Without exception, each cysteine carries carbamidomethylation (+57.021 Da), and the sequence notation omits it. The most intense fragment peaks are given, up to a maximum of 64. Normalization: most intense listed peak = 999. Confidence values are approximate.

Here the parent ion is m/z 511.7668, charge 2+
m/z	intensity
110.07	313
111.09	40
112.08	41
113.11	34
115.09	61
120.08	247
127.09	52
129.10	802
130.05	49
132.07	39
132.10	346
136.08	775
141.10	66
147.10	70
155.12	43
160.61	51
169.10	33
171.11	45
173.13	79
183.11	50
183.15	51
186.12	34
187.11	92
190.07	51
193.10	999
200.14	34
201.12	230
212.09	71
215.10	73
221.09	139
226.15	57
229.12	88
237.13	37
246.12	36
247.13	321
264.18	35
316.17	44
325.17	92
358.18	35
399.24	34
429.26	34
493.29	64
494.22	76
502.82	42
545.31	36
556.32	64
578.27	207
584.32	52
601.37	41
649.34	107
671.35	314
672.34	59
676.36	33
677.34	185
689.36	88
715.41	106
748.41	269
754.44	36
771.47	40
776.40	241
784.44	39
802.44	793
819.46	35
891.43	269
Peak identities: 132.10 y1 +L, 247.13 y2 +D, 601.37 y5 +RVV, 715.41 y6 +N, 802.44 y7 +S, 221.09 b2 +GY, 578.27 b5 +SNR, 677.34 b6 +V, 776.40 b7 +V, 891.43 b8 +D, 229.12 y2-H2O, 784.44 y7-H2O, 193.10 a2, 649.34 a6, 748.41 a7, 187.11 int VD-CO, 215.10 int VD, 358.18 int SNR, 136.08 Y immonium
Best candidate: GYSNRVVDL
Certainty: almost certain, 99%
Chemical formula: C44H71N13O15 | Calculated monoisotopic mass: 1021.5193 Da | Mass error: -0.2 ppm | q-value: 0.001

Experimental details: Sample species: Homo sapiens. Sample details: strain: BT245; material: cells; genotype: H3K27M knockout (mutant H3F3A allele disrupted); health: diffuse midline glioma, H3K27-altered; treatment: untreated; medium: tumour stem medium; extract: HLA class I immunoprecipitation (W6/32). Keep in mind that nobody digested this sample with a protease before measuring it. Which instrument and fragmentation? Orbitrap Exploris 480 and HCD.